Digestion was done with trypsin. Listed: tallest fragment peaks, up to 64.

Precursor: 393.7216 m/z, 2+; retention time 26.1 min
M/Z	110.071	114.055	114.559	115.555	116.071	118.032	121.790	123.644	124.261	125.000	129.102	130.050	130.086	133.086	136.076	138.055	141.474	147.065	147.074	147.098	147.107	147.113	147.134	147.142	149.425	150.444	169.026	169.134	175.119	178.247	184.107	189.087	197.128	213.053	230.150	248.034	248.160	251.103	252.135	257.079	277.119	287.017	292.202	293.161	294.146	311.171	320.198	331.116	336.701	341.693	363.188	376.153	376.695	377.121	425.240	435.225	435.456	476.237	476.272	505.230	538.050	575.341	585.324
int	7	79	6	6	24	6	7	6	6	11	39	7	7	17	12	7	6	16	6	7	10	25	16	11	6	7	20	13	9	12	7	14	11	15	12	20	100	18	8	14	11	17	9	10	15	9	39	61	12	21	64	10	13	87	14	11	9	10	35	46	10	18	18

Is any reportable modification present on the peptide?
Negative.

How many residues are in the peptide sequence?
Number of residues: 7.

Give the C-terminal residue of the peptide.
K = lysine.

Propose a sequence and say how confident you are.
NPVIDTK (near certain)

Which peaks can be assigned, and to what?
[(147.113, "y1"), (248.160, "y2"), (363.188, "y3"), (476.272, "y4"), (575.341, "y5"), (336.701, "y6^2+"), (311.171, "b3"), (129.102, "y1-H2O"), (130.086, "y1-NH3"), (230.150, "y2-H2O"), (293.161, "b3-H2O"), (294.146, "b3-NH3"), (184.107, "a2"), (425.240, "int. PVID")]

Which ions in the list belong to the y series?
y1, y2, y3, y4, y5 and y6.